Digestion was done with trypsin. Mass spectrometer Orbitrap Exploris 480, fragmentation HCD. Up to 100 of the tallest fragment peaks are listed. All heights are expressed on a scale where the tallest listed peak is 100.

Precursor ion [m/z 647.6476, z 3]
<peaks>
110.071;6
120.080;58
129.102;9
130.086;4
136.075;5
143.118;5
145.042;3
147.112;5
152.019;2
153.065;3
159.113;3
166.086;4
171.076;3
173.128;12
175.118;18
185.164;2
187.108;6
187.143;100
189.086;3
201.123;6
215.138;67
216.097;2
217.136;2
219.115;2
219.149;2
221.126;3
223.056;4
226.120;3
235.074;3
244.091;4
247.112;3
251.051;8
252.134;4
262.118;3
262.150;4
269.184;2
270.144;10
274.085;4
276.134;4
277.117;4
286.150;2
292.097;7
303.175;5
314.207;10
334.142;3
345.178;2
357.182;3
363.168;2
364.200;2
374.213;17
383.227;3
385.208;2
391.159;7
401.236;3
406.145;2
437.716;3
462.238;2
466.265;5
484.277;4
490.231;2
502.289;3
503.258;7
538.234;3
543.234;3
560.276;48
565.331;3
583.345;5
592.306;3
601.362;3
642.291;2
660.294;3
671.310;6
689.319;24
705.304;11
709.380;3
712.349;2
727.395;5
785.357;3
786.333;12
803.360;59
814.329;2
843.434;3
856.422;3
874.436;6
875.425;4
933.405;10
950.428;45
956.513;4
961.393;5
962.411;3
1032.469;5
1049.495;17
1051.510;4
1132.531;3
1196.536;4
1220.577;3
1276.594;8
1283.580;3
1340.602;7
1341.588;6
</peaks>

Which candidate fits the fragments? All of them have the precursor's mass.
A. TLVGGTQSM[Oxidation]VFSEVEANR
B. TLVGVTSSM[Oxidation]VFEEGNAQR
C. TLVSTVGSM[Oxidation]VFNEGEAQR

Option C: TLVSTVGSM[Oxidation]VFNEGEAQR.

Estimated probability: 0.99
Interpreted peaks: 175.12 -> y1 | 303.18 -> y2 | 374.21 -> y3 | 503.26 -> y4 | 252.13 -> y4 2+ | 560.28 -> y5 | 689.32 -> y6 | 803.36 -> y7 | 950.43 -> y8 | 1049.50 -> y9 | 1196.54 -> y10 | 1283.58 -> y11 | 642.29 -> y11 2+ | 1340.60 -> y12 | 215.14 -> b2 | 314.21 -> b3 | 401.24 -> b4 | 502.29 -> b5 | 601.36 -> b6 | 286.15 -> y2-NH3 | 357.18 -> y3-NH3 | 671.31 -> y6-H2O | 785.36 -> y7-H2O | 786.33 -> y7-NH3 | 933.41 -> y8-NH3 | 1032.47 -> y9-NH3 | 1132.53 -> y10-CH4SO | 1276.59 -> y12-CH4SO | 383.23 -> b4-H2O | 484.28 -> b5-H2O | 583.35 -> b6-H2O | 727.40 -> b8-H2O | 874.44 -> b9-H2O | 187.14 -> a2 | 159.11 -> int. VS-CO | 171.08 -> int. ST-H2O | 173.13 -> int. TV-CO | 187.11 -> int. VS | 189.09 -> int. ST | 201.12 -> int. TV | 216.10 -> int. NE-CO | 219.12 -> int. M[Oxidation]V-CO | 235.07 -> int. SM[Oxidation] | 244.09 -> int. NE | 247.11 -> int. M[Oxidation]V | 262.12 -> int. FN | 274.09 -> int. GSM[Oxidation]-H2O | 292.10 -> int. GSM[Oxidation] | 334.14 -> int. SM[Oxidation]V | 345.18 -> int. STVG | 391.16 -> int. FNE | 490.23 -> int. VFNE | 120.08 -> Imm-F